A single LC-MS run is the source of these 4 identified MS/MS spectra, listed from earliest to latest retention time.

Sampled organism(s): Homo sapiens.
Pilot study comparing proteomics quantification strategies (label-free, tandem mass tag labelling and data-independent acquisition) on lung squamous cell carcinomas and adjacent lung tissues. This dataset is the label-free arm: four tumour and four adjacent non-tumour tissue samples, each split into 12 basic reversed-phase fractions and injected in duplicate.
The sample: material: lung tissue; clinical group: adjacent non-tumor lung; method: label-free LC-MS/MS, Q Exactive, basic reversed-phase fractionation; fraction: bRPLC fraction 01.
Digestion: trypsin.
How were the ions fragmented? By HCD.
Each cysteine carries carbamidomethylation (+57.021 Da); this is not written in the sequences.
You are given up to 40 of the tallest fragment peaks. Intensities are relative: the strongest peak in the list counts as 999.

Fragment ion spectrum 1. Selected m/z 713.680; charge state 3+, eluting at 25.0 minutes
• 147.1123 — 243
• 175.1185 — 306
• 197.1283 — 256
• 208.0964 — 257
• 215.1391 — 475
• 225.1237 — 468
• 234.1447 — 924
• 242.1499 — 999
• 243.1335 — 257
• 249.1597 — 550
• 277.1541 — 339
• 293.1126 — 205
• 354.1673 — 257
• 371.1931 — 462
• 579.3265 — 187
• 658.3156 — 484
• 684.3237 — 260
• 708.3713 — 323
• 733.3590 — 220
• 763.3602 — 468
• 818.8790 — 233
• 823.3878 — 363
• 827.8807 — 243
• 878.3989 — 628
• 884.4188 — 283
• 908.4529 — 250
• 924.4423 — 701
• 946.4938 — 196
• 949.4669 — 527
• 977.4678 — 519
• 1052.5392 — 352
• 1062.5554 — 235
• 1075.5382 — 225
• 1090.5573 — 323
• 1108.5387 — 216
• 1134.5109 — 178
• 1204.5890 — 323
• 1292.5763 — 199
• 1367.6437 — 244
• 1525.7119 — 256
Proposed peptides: {"LQELEGTYEENERALESK at M+1": "good, 90%"}
Calculated monoisotopic mass: 2137.0175 Da | Intensity explained: 49% | Bond coverage: 10 of 17 | Protein: Laminin subunit beta-2 (LAMB2, P55268) | Species: Homo sapiens
Fragment annotation:
• 147.1123 — 243 <y(1)+>
• 175.1185 — 306 <?>
• 197.1283 — 256 <?>
• 208.0964 — 257 <?>
• 215.1391 — 475 <int. EL-CO>
• 225.1237 — 468 <b(2)-NH3+>
• 234.1447 — 924 <y(2)+>
• 242.1499 — 999 <b(2)+>
• 243.1335 — 257 <int. EL>
• 249.1597 — 550 <?>
• 277.1541 — 339 <?>
• 293.1126 — 205 <int. YE>
• 354.1673 — 257 <b(3)-NH3+>
• 371.1931 — 462 <b(3)+>
• 579.3265 — 187 <?>
• 658.3156 — 484 <?>
• 684.3237 — 260 <y(11)++>
• 708.3713 — 323 <?>
• 733.3590 — 220 <?>
• 763.3602 — 468 <y(13)++>
• 818.8790 — 233 <y(14)-H2O++>
• 823.3878 — 363 <?>
• 827.8807 — 243 <y(14)++>
• 878.3989 — 628 <?>
• 884.4188 — 283 <y(15)++>
• 908.4529 — 250 <?>
• 924.4423 — 701 <?>
• 946.4938 — 196 <y(8)+>
• 949.4669 — 527 <?>
• 977.4678 — 519 <?>
• 1052.5392 — 352 <?>
• 1062.5554 — 235 <?>
• 1075.5382 — 225 <y(9)+>
• 1090.5573 — 323 <?>
• 1108.5387 — 216 <?>
• 1134.5109 — 178 <?>
• 1204.5890 — 323 <y(10)+>
• 1292.5763 — 199 <?>
• 1367.6437 — 244 <y(11)+>
• 1525.7119 — 256 <y(13)+>

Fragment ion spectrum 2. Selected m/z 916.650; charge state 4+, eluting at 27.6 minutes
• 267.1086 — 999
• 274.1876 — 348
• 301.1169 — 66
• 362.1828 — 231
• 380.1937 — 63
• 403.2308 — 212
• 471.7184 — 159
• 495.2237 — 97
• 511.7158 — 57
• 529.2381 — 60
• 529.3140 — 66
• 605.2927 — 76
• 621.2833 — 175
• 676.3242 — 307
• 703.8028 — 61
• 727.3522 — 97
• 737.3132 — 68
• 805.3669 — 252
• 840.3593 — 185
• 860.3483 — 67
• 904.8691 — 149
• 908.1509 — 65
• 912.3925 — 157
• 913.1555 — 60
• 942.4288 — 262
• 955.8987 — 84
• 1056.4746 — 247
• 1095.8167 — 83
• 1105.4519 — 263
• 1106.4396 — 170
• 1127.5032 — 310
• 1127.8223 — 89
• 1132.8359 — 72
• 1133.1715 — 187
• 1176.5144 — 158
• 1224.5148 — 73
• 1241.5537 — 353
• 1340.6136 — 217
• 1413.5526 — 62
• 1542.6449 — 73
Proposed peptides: {"HEIDSYDDRFQSADETGQDLVNANHEASDEVR at M+1": "good, 85%", "HEIDSYDDRFQSADETGQ[Deamidated]DLVNANHEASDEVR": "speculative, 5%"}
Calculated monoisotopic mass: 3661.5789 Da | Intensity explained: 83% | Bond coverage: 18 of 31 | Protein: Spectrin alpha chain, erythrocytic 1 (SPTA1, P02549) | Species: Homo sapiens
Fragment annotation (first sequence):
• 267.1086 — 999 <b(2)+>
• 274.1876 — 348 <y(2)+>
• 301.1169 — 66 <int. GQD>
• 362.1828 — 231 <b(3)-H2O+>
• 380.1937 — 63 <b(3)+>
• 403.2308 — 212 <y(3)+>
• 471.7184 — 159 <y(8)++>
• 495.2237 — 97 <b(4)+>
• 511.7158 — 57 <?>
• 529.2381 — 60 <?>
• 529.3140 — 66 <?>
• 605.2927 — 76 <y(5)+>
• 621.2833 — 175 <y(11)++>
• 676.3242 — 307 <y(6)+>
• 703.8028 — 61 <b(11)++>
• 727.3522 — 97 <y(13)++>
• 737.3132 — 68 <b(19)+++>
• 805.3669 — 252 <y(7)+>
• 840.3593 — 185 <b(14)++>
• 860.3483 — 67 <b(7)+>
• 904.8691 — 149 <b(15)++>
• 908.1509 — 65 <?>
• 912.3925 — 157 <?>
• 913.1555 — 60 <?>
• 942.4288 — 262 <y(8)+>
• 955.8987 — 84 <?>
• 1056.4746 — 247 <y(9)+>
• 1095.8167 — 83 <?>
• 1105.4519 — 263 <b(19)++>
• 1106.4396 — 170 <?>
• 1127.5032 — 310 <y(10)+>
• 1127.8223 — 89 <?>
• 1132.8359 — 72 <y(30)+++>
• 1133.1715 — 187 <y(30)+++ M+1>
• 1176.5144 — 158 <?>
• 1224.5148 — 73 <y(11)-NH3+>
• 1241.5537 — 353 <y(11)+>
• 1340.6136 — 217 <y(12)+>
• 1413.5526 — 62 <?>
• 1542.6449 — 73 <?>

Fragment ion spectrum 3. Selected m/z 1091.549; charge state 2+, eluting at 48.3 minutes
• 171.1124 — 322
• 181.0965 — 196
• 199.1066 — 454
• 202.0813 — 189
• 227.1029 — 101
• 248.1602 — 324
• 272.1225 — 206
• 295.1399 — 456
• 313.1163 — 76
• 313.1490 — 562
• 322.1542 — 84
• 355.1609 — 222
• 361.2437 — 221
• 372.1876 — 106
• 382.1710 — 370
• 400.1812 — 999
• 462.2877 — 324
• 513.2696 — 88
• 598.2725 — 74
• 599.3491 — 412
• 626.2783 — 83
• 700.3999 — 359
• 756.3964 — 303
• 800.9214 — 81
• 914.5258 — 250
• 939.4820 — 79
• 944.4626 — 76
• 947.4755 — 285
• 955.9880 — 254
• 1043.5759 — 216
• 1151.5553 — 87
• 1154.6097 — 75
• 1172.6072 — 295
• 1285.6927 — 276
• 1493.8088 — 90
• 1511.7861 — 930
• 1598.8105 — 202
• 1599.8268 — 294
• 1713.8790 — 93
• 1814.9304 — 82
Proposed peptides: {"[Carbamyl]-DIPTNSPELEETLTHTITK": "firm, 99%"}
Calculated monoisotopic mass: 2181.0801 Da | Intensity explained: 85% | Bond coverage: 12 of 18 | Protein: Kininogen-1 (KNG1, P01042) | Species: Homo sapiens
Fragment annotation:
• 171.1124 — 322 <int. PT-CO>
• 181.0965 — 196 <int. PT-H2O>
• 199.1066 — 454 <int. PT>
• 202.0813 — 189 <int. NS>
• 227.1029 — 101 <int. PE>
• 248.1602 — 324 <y(2)+>
• 272.1225 — 206 <b(2)+>
• 295.1399 — 456 <int. PTN-H2O>
• 313.1163 — 76 <?>
• 313.1490 — 562 <int. PTN>
• 322.1542 — 84 <?>
• 355.1609 — 222 <?>
• 361.2437 — 221 <y(3)+>
• 372.1876 — 106 <?>
• 382.1710 — 370 <?>
• 400.1812 — 999 <int. PTNS>
• 462.2877 — 324 <y(4)+>
• 513.2696 — 88 <?>
• 598.2725 — 74 <int. PELEE>
• 599.3491 — 412 <y(5)+>
• 626.2783 — 83 <int. PTNSPE>
• 700.3999 — 359 <y(6)+>
• 756.3964 — 303 <y(13)++>
• 800.9214 — 81 <?>
• 914.5258 — 250 <y(8)+>
• 939.4820 — 79 <?>
• 944.4626 — 76 <?>
• 947.4755 — 285 <y(17)-NH3++>
• 955.9880 — 254 <y(17)++>
• 1043.5759 — 216 <y(9)+>
• 1151.5553 — 87 <?>
• 1154.6097 — 75 <y(10)-H2O+>
• 1172.6072 — 295 <y(10)+>
• 1285.6927 — 276 <y(11)+>
• 1493.8088 — 90 <?>
• 1511.7861 — 930 <y(13)+>
• 1598.8105 — 202 <y(14)+>
• 1599.8268 — 294 <y(14)+ M+1>
• 1713.8790 — 93 <?>
• 1814.9304 — 82 <?>

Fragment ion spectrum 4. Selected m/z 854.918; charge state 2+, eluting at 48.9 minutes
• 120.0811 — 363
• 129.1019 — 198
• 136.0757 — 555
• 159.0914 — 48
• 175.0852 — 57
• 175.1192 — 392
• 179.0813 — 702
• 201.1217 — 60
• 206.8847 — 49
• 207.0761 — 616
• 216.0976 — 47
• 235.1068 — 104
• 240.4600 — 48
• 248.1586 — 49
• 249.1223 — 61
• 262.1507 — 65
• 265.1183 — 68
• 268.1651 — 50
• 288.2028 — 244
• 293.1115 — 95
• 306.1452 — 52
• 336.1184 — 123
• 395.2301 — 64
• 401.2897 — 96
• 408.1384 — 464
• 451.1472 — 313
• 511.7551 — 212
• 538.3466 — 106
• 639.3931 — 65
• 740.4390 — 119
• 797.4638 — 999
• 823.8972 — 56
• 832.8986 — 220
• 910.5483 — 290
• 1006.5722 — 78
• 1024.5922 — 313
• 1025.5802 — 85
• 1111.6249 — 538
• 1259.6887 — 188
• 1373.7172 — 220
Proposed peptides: {"[Carbamyl]-YEDFSNLGTTHLLR": "firm, 99%"}
Calculated monoisotopic mass: 1707.8216 Da | Intensity explained: 74% | Bond coverage: 13 of 13 | Protein: Cytochrome b-c1 complex subunit 2, mitochondrial (UQCRC2, P22695) | Species: Homo sapiens
Fragment annotation:
• 120.0811 — 363 <Imm-F>
• 129.1019 — 198 <?>
• 136.0757 — 555 <Imm-Y>
• 159.0914 — 48 <?>
• 175.0852 — 57 <?>
• 175.1192 — 392 <y(1)+>
• 179.0813 — 702 <a(1)+>
• 201.1217 — 60 <?>
• 206.8847 — 49 <?>
• 207.0761 — 616 <b(1)+>
• 216.0976 — 47 <?>
• 235.1068 — 104 <int. FS>
• 240.4600 — 48 <?>
• 248.1586 — 49 <?>
• 249.1223 — 61 <?>
• 262.1507 — 65 <?>
• 265.1183 — 68 <?>
• 268.1651 — 50 <?>
• 288.2028 — 244 <y(2)+>
• 293.1115 — 95 <?>
• 306.1452 — 52 <?>
• 336.1184 — 123 <b(2)+>
• 395.2301 — 64 <?>
• 401.2897 — 96 <y(3)+>
• 408.1384 — 464 <?>
• 451.1472 — 313 <b(3)+>
• 511.7551 — 212 <?>
• 538.3466 — 106 <y(4)+>
• 639.3931 — 65 <y(5)+>
• 740.4390 — 119 <y(6)+>
• 797.4638 — 999 <y(7)+>
• 823.8972 — 56 <?>
• 832.8986 — 220 <?>
• 910.5483 — 290 <y(8)+>
• 1006.5722 — 78 <y(9)-H2O+>
• 1024.5922 — 313 <y(9)+>
• 1025.5802 — 85 <?>
• 1111.6249 — 538 <y(10)+>
• 1259.6887 — 188 <?>
• 1373.7172 — 220 <y(12)+>